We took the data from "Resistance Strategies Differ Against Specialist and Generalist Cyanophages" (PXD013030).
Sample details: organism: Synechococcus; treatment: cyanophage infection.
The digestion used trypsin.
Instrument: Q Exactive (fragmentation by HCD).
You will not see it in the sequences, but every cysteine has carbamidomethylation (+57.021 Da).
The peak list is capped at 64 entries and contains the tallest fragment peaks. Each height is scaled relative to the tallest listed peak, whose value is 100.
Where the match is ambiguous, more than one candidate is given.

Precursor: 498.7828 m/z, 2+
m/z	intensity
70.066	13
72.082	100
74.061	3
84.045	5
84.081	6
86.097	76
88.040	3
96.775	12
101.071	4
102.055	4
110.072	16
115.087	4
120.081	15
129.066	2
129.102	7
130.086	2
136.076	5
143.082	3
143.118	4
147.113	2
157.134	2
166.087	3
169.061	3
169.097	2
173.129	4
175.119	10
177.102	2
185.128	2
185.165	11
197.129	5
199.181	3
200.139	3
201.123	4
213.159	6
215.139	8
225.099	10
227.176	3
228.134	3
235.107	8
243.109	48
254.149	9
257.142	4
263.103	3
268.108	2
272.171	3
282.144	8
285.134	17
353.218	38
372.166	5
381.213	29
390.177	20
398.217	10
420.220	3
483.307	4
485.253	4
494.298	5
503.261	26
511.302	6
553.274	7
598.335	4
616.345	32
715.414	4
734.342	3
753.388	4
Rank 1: [Gln->pyro-Glu]-QGLVLLFHS (confidence 90%)
Mods: cyclisation to pyroglutamate on the N-terminus
Formula: C48H73N11O12
Theoretical neutral mass: 995.5440 Da
Explained intensity: 78%
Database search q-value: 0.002
Residues the ladder does not order: Q1-G2, H8-S9
Assignments:
243.11	y2
390.18	y3
503.26	y4
616.35	y5
715.41	y6
169.06	b2
282.14	b3
381.21	b4
494.30	b5
88.04	y1-H2O
225.10	y2-H2O
372.17	y3-H2O
485.25	y4-H2O
598.34	y5-H2O
84.05	a1
254.15	a3
353.22	a4
185.17	int LV-CO
199.18	int LL-CO
213.16	int LV
227.18	int LL
257.14	int FH-CO
285.13	int FH
398.22	int LFH
511.30	int LLFH
72.08	imm(V)
86.10	imm(L/I)
101.07	imm(Q)
110.07	imm(H)
120.08	imm(F)